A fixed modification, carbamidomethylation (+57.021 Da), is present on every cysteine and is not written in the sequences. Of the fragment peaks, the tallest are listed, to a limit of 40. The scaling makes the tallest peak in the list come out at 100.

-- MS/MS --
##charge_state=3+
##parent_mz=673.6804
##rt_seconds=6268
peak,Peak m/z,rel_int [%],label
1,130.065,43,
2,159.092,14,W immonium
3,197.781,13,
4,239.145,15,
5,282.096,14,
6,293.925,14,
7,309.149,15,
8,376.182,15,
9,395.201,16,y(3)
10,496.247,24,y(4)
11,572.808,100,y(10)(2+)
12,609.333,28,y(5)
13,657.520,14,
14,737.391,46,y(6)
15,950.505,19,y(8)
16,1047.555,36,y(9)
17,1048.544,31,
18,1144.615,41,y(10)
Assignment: TSLSAQWTPPNVQLTGYR
Est. probability: 90%
PTMs: none
Theoretical neutral mass: 2018.0221 Da
Error: -1.4 ppm
Bonds covered: 7 of 17
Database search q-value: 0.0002
From protein: Fibronectin (FN1, P02751)
Location: 1827-1844
Protein's organism: Homo sapiens
Observed mass: 2018.019 Da
Specificity: one end was not made by the enzyme
Residues the ladder does not order: T1-T8, N11-V12, G16-R18

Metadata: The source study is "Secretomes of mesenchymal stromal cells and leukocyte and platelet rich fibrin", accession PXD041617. Species sampled: Homo sapiens. Sample conditions: material: L-PRF conditioned medium; extract: conditioned medium, 3 kDa ultrafiltration. The digesting enzyme was trypsin. The instrument was LTQ Orbitrap Elite, and the fragmentation method was HCD.